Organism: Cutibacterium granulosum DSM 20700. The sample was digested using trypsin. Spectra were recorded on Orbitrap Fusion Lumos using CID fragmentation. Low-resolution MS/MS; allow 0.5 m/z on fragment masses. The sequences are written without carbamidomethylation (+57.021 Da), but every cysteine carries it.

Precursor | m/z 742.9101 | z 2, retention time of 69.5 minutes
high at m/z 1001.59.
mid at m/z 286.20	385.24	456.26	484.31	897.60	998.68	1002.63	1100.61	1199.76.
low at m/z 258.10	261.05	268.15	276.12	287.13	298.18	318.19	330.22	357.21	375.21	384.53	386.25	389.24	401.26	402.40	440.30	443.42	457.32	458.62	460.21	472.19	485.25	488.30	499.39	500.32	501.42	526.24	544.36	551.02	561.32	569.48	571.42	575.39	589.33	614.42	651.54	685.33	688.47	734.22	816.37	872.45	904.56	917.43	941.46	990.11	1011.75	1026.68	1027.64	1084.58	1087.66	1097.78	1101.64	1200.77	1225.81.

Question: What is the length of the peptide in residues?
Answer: 13 residues in total.

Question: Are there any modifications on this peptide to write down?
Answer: None to report.

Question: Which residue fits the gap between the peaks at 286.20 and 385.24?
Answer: Taking the difference yields 99.04, in agreement with valine (V), residue mass 99.07.

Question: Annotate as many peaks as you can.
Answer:
  258.10 a2
  268.15 b2-H2O
  286.20 b2
  385.24 b3
  386.25 b3 13C
  456.26 y4-H2O or a4
  484.31 b4
  485.25 b4 13C
  501.42 y9++
  575.39 y5
  904.56 y8
  1001.59 y9
  1002.63 y9 13C
  1100.61 y10
  1101.64 y10 13C
  1199.76 y11
  1200.77 y11 13C

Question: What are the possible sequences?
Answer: VWVVPSELTDALR
Probability: 99%
Close rivals: none

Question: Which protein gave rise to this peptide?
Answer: Putative stomatin/prohibitin-family membrane protease subunit YbbK (H641_00342, U1GP23), residues 287 to 299.

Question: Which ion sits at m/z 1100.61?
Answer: The signal at m/z 1100.61 is annotated y10: the last 10 residues (VPSELTDALR), charge 1+.